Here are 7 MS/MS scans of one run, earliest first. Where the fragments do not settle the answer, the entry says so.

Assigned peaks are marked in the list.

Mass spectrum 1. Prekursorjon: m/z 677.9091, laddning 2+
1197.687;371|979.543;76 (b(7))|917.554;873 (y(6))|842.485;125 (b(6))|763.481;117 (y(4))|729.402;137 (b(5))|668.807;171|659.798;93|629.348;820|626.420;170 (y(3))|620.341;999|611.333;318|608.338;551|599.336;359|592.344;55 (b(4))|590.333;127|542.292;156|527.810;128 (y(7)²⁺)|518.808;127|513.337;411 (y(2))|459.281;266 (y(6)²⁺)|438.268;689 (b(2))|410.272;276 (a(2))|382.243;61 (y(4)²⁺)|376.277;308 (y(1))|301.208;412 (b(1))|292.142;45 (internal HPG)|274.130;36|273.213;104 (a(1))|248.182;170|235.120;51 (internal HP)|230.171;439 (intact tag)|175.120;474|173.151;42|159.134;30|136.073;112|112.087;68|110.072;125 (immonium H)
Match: [+229.1629]-AHPGHLHK[+229.1629]
Reliability: confident
Modified residues: a TMT 6/10/11-plex tag on the N-terminus and a TMT 6/10/11-plex tag on K8
Intensity explained: 49%
Cleavages seen: 6 of 7
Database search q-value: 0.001

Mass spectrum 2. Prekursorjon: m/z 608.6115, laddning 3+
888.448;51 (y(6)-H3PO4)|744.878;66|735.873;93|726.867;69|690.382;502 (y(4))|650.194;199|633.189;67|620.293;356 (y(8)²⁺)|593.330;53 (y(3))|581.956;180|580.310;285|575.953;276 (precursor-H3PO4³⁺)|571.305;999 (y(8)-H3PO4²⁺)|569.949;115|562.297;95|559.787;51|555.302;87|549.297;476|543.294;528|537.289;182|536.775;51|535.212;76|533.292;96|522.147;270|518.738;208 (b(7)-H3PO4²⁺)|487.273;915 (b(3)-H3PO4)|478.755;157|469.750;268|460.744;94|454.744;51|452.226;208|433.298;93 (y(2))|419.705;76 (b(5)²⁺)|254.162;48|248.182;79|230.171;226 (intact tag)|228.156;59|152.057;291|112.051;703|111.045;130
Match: [+229.1629]-SST[+79.9663]PRES[+79.9663]PC[+57.0215]GK[+229.1629]
Reliability: probable
Competing matches: [+229.1629]-S[+79.9663]STPRES[+79.9663]PC[+57.0215]GK[+229.1629] - unlikely
Modified residues: a TMT 6/10/11-plex tag on the N-terminus, phosphorylation on T3, phosphorylation on S7, carbamidomethylation on C9 and a TMT 6/10/11-plex tag on K11
Intensity explained: 43%
Cleavages seen: 5 of 10
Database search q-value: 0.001

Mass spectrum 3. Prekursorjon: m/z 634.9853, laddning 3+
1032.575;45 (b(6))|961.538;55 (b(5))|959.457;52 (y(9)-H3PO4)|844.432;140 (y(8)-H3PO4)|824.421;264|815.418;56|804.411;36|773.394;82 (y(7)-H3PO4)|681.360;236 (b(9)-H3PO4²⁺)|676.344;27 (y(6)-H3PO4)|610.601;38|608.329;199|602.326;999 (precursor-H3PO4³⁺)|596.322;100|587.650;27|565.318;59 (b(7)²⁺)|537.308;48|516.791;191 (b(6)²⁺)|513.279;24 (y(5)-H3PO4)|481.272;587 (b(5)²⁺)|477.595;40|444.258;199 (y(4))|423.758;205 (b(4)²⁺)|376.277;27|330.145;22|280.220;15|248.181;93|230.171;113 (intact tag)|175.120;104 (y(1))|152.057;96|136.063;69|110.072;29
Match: [+229.1629]-K[+229.1629]GSDDAPYS[+79.9663]PTAR
Reliability: confident
Modified residues: a TMT 6/10/11-plex tag on the N-terminus, a TMT 6/10/11-plex tag on K1 and phosphorylation on S9
Intensity explained: 73%
Cleavages seen: 6 of 12

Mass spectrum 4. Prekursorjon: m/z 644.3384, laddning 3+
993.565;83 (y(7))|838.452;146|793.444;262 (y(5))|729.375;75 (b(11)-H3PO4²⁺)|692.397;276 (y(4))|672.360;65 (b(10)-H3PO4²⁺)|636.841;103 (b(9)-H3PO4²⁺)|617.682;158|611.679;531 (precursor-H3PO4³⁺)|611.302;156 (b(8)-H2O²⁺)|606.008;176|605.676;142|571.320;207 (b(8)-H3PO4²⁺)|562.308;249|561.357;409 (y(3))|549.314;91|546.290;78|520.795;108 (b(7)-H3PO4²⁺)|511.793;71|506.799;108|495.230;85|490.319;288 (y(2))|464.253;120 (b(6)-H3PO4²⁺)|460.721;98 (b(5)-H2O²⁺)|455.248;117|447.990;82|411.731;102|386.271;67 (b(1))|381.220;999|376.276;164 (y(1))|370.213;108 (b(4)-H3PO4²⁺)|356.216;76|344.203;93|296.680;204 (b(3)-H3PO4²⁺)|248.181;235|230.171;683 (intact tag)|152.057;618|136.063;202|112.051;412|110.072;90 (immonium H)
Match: [+229.1629]-RHS[+79.9663]FTSLTMANK[+229.1629]
Reliability: confident
Modified residues: a TMT 6/10/11-plex tag on the N-terminus, phosphorylation on S3 and a TMT 6/10/11-plex tag on K12
Intensity explained: 49%
Cleavages seen: 7 of 11
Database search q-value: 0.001

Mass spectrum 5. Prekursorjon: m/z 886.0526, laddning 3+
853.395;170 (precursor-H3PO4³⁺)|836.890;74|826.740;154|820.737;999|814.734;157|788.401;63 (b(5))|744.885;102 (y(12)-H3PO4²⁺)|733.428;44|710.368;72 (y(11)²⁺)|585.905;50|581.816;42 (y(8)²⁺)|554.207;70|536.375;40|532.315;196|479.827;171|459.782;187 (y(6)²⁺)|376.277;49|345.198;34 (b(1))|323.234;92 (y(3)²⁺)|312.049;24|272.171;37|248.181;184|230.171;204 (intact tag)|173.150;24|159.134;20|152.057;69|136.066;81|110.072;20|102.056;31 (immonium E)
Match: [+229.1629]-DSNELS[+79.9663]DS[+79.9663]AGEEDSADLK[+229.1629]R
Reliability: likely
Competing matches: [+229.1629]-DS[+79.9663]NELSDS[+79.9663]AGEEDSADLK[+229.1629]R - unlikely

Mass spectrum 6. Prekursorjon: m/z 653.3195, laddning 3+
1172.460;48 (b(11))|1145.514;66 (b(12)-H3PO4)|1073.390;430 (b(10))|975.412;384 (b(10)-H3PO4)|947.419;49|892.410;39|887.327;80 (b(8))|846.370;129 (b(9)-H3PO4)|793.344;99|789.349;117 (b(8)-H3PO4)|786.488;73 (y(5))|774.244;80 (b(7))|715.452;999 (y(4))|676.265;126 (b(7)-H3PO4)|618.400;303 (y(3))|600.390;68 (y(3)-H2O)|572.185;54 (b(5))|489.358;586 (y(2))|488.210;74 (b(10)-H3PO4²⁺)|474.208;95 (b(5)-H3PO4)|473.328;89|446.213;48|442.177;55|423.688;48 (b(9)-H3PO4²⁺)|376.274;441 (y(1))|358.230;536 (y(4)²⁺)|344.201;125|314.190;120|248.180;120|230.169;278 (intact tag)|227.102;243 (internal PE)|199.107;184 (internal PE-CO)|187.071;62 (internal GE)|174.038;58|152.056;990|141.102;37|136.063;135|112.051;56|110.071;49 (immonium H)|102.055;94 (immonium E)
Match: [+42.0106]-AS[+79.9663]PGHSDLGEVAPEIK[+229.1629]
Reliability: confident
Modified residues: acetylation on the N-terminus, phosphorylation on S2 and a TMT 6/10/11-plex tag on K16
Intensity explained: 74%
Cleavages seen: 9 of 15
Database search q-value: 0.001

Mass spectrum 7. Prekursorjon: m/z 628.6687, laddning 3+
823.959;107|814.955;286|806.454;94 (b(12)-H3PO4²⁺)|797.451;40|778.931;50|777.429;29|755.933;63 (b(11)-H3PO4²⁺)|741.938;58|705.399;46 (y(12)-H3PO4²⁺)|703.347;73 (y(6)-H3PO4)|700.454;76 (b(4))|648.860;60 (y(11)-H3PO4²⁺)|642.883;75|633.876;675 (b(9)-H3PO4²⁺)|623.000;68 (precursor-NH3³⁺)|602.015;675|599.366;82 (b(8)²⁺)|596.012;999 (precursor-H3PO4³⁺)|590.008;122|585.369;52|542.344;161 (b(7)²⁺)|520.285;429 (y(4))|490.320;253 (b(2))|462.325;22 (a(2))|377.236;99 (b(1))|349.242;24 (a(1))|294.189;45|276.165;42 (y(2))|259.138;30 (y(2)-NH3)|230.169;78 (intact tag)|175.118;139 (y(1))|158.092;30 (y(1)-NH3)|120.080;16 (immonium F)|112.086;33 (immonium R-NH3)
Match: [+229.1629]-FLPLNIRNS[+79.9663]PFTR
Reliability: probable
Modified residues: a TMT 6/10/11-plex tag on the N-terminus and phosphorylation on S9
Intensity explained: 70%
Cleavages seen: 8 of 12
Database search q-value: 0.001

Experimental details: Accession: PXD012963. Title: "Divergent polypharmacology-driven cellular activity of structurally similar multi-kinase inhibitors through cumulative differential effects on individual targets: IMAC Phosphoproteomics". Species sampled: Homo sapiens. Experimental condition: strain: NCI-H1155; material: cells; health: lung cancer cell line; dose: 1 µM; time: 3 h; extract: IMAC phosphopeptide enrichment; tmt channels: DMSO vehicle, foretinib, cabozantinib (duplicates each). The proteins underwent trypsin digestion. What were the spectra measured on? Q Exactive.